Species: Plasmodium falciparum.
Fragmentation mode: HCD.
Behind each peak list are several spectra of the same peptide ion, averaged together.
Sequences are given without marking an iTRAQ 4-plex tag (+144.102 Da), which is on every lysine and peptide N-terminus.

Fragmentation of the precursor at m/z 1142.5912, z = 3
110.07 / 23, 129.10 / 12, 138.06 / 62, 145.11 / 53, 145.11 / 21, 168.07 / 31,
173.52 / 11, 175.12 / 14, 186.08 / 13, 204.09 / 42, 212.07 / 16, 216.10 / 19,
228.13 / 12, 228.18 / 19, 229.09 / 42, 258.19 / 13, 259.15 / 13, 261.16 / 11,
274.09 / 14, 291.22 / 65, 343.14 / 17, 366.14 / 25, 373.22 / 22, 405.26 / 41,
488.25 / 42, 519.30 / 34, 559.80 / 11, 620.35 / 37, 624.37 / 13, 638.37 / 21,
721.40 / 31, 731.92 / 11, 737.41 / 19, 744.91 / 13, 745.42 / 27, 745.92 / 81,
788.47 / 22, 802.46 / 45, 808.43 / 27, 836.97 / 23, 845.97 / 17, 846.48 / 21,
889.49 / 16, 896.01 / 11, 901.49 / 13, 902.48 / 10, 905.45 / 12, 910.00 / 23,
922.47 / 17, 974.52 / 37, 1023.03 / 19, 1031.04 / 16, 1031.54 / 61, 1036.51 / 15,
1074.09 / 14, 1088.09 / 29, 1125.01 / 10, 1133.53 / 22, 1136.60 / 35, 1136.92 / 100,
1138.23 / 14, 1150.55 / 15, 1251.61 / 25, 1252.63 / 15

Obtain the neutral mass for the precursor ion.
Computed: 3424.752 Da. Method: (m/z − 1.00728) × 3.

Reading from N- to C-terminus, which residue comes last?
It is lysine (K).

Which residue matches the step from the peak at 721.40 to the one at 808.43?
It works out to 87.03, which fits serine (S) (residue mass 87.03).

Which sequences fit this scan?
IDDKENKTNISQENITNNNSTTNNK [0.99]

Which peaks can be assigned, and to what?
precursor-NH3+++: 1136.92
b9++: 745.92
y1: 291.22
b14++: 1031.54
intact tag: 145.11
b10++: 802.46
b3: 488.25
internal NN: 229.09
y2: 405.26
y4: 620.35
b13++: 974.52
precursor-H2O+++: 1136.60
y3: 519.30
y5: 721.40
b15++: 1088.09
y6: 808.43
y10: 1251.61
b11-H2O++: 836.97
b12++: 910.00
y9-NH3: 1133.53
b2: 373.22
b11++ isotope: 846.48
b7++: 638.37
internal TN: 216.10
b14-NH3++: 1023.03
y7: 922.47
b11++: 845.97
internal NNN: 343.14
b5: 889.49
y8: 1036.51
y10 isotope: 1252.63
b1: 258.19
b12-NH3++: 901.49
internal NI: 228.13
y7-NH3: 905.45

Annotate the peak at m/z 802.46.
That peak, m/z 802.46, is b10++: the first 10 residues (IDDKENKTNI), charge 2+.

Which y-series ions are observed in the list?
y1, y2, y3, y4, y5, y6, y7, y8 and y10.

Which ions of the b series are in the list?
b1, b2, b3, b5, b7, b9, b10, b11, b12, b13, b14 and b15.